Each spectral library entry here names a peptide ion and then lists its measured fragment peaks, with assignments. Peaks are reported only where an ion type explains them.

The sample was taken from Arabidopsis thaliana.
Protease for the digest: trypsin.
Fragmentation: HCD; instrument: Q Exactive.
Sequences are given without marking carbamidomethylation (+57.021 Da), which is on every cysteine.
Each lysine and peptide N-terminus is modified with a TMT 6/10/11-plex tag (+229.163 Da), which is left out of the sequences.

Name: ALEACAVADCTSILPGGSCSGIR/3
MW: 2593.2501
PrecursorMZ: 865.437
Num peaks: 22
133.045 13 C(cam) immonium
175.122 16 y1
230.173 19 whole tag
276.071 5 DC internal
286.145 6 VAD internal
347.106 4 ADC internal
445.719 12 y9²⁺
543.345 10 b3
614.383 10 b4
736.360 5 y7
774.413 24 b5
793.374 14 y8
845.452 52 b6
873.393 5 y9-NH3
890.428 100 y9
916.532 4 a7
944.523 31 b7
1003.517 22 y10
1015.552 15 b8
1116.597 7 y11
1130.597 21 b9
1203.646 7 y12
Conf.: confident, 99%

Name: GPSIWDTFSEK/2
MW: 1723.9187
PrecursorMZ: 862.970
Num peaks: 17
120.082 15 F immonium
159.093 10 W immonium
230.172 100 whole tag
287.194 16 b1
376.277 35 y1
443.284 7 a3
471.282 19 b3
505.321 9 y2
556.363 26 a4
584.365 19 b4
592.353 16 y3
739.416 8 y4
840.475 27 y5
853.967 8 parent-H2O²⁺
885.462 31 b6
955.509 15 y6
1141.591 18 y7
Conf.: probable, 90%

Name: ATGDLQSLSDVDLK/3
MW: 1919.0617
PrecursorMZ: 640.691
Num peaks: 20
173.128 11 SL-CO internal
201.122 10 SL internal
230.169 67 whole tag
301.206 6 b1
376.274 59 y1
377.284 10 y1 M+1
402.256 6 b2
459.275 5 b3
489.358 39 y2
574.300 100 b4
575.294 22 b4 M+1
604.386 37 y3
687.386 36 b5
703.451 14 y4
787.452 5 a6
815.444 20 b6
818.477 9 y5
884.460 22 b7-H2O
902.476 16 b7
905.506 18 y6
Conf.: confident, 99%

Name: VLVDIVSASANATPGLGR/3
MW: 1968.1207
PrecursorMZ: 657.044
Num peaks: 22
155.081 8 PG internal
159.077 17 SA internal
175.119 16 y1
230.169 35 whole tag
268.165 8 PGL internal
329.237 12 b1
442.321 20 b2
482.270 17 y5-NH3
499.296 61 y5
541.390 14 b3
600.339 25 y6
671.388 13 y7
741.509 10 a5
769.499 100 b5
785.424 32 y8
868.566 29 b6
926.473 8 y10-NH3
937.586 12 b7-H2O
943.493 25 y10
1014.526 9 y11
1084.540 8 y12-NH3
1101.561 17 y12
Conf.: confident, 99%

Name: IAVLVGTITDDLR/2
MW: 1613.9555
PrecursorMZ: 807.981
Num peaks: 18
112.086 4 R-NH3 immonium
158.091 5 y1-NH3
175.118 28 y1
230.169 60 whole tag
271.175 6 y2-NH3
288.201 100 y2
315.257 22 a1
332.108 4 TDD internal
343.253 31 b1
386.294 4 a2
403.227 13 y3
414.289 30 b2
485.362 4 a3
513.358 31 b3
626.441 20 b4
725.506 10 b5
883.583 4 b7
890.457 5 y8
Conf.: confident, 99%

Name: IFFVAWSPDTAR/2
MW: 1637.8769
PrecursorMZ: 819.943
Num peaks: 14
120.080 21 F immonium
158.091 11 y1-NH3
159.090 11 W immonium
175.118 60 y1
230.169 100 whole tag
315.258 31 a1
343.252 36 b1
347.202 38 y3
490.319 22 b2
637.388 24 b3
736.456 16 b4
737.472 14 b4 M+1
807.492 17 b5
903.428 10 y8
Conf.: confident, 99%